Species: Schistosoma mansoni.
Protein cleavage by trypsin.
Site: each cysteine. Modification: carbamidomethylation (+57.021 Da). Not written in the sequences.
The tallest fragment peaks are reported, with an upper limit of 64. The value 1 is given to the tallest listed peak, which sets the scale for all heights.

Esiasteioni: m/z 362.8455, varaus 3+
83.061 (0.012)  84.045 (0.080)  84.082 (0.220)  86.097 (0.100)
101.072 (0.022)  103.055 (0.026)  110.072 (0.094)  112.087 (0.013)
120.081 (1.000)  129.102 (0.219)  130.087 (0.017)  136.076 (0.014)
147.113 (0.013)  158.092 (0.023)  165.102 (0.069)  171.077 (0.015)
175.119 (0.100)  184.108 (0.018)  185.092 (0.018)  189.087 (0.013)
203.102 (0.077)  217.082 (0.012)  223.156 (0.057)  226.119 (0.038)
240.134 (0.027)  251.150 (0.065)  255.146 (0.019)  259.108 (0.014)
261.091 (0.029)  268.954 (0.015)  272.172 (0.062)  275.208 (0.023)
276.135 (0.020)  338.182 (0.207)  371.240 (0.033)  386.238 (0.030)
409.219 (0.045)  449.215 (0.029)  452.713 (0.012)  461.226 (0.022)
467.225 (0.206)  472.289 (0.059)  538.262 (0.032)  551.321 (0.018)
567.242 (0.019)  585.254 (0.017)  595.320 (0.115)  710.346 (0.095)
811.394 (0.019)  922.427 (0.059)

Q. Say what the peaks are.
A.
84.045	imm E-H2O
84.082	imm K-NH3
101.072	imm Q
112.087	imm R-NH3
120.081	imm F
136.076	imm Y
158.092	y1-NH3
175.119	y1
189.087	int. TD-CO
217.082	int. TD
259.108	b2-NH3
276.135	b2
338.182	y2
449.215	y3-H2O
461.226	y7-H2O^2
467.225	y3
595.320	y4
710.346	y5
811.394	y6
922.427	y7-NH3

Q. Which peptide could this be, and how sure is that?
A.
* FQTDKEYR (0.99)

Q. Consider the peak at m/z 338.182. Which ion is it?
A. m/z 338.182 represents y2, namely the last 2 residues (YR), charge 1+.

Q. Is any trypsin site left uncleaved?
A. 1, on the C-terminal side of K5.

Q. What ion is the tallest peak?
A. m/z 120.081 is identified as imm F, representing the immonium ion of phenylalanine.